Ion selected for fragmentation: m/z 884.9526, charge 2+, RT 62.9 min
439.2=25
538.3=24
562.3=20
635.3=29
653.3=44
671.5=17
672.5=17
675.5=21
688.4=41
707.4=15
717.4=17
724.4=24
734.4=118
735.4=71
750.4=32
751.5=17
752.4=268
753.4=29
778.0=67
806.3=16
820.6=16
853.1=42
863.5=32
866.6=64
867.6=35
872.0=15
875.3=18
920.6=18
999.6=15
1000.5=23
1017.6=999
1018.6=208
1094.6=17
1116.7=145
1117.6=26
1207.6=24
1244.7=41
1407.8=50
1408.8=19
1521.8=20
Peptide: TLM(ox)YQVPGGMLSNLTK
Certainty: very high
Mods: oxidation on M3
Monoisotopic mass: 1767.8899 Da
Matched intensity: 81%
Cleavages seen: 9 of 15
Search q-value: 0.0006
Observed mass: 1767.891 Da
Stretches of unproven order: T1-L2, P7-G8, G9-M10, S12-L14, T15-K16
Fragment ions:
m/z 562.3: y5
m/z 635.3: b5-H2O
m/z 653.3: b5
m/z 675.5: y6
m/z 724.4: a6
m/z 734.4: b6-H2O
m/z 752.4: b6
m/z 753.4: b6 13C
m/z 778.0: y14²⁺
m/z 863.5: y8
m/z 999.6: y10-H2O
m/z 1000.5: y10-NH3
m/z 1017.6: y10
m/z 1018.6: y10 13C
m/z 1094.6: b10
m/z 1116.7: y11
m/z 1117.6: y11 13C
m/z 1207.6: b11
m/z 1244.7: y12
m/z 1407.8: y13
m/z 1521.8: b14

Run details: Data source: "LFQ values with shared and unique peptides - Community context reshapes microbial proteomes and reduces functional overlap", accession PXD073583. Sample details: medium: YCFA medium. Proteins were proteolysed with trypsin. These are CID spectra. Fragment tolerance: 0.5 m/z.